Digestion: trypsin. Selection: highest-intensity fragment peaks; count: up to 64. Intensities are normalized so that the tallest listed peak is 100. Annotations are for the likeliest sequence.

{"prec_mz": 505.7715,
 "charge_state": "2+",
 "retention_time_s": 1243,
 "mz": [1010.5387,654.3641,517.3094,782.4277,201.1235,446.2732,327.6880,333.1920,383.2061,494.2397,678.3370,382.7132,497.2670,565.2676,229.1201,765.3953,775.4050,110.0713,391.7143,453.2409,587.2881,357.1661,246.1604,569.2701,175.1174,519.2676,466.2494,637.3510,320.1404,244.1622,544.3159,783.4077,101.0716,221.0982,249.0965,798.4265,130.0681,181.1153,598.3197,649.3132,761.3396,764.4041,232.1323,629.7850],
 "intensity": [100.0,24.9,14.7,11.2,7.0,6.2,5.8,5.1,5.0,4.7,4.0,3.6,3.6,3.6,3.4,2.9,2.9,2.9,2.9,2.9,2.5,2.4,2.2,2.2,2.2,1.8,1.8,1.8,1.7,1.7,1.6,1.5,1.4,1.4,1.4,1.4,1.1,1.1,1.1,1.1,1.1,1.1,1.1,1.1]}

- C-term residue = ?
  R (arginine).

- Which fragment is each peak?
  175.1174: y1, 246.1604: y2, 333.1920: y3, 446.2732: y4, 517.3094: y5, 654.3641: y6, 327.6880: y6^2, 782.4277: y7, 391.7143: y7^2, 229.1201: b2, 494.2397: b4, 565.2676: b5, 765.3953: b7, 637.3510: y6-17, 764.4041: y7-18, 382.7132: y7-18^2, 383.2061: y7-17^2, 201.1235: a2, 497.2670: precursor-17^2, 1010.5387: precursor, 101.0716: immonium Q, 110.0713: immonium H

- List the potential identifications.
  1) DIQHAISAR, 99%

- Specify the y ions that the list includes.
  y1, y2, y3, y4, y5, y6 and y7.

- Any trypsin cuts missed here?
  No missed sites.

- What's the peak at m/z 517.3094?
  The peak at m/z 517.3094 is the ion y5, which here means the last 5 residues (AISAR), charge 1+.

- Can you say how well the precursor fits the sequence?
  Theoretical m/z 505.7725; mass error -2.0 ppm.